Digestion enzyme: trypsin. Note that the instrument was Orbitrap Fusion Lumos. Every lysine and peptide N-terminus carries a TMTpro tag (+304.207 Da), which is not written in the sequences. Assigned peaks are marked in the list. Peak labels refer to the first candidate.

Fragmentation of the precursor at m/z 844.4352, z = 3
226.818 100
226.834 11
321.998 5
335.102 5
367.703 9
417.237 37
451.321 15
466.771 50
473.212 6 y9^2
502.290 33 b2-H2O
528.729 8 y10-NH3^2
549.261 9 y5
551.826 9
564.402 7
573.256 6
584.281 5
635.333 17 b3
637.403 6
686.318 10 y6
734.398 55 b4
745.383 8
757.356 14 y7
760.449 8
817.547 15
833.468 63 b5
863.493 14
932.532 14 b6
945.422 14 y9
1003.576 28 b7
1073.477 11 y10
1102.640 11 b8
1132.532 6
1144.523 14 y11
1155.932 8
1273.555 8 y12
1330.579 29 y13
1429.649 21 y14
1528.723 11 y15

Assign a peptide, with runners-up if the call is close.
QSDVVVAVVGEAQGMAHEASSR (prob. 99%)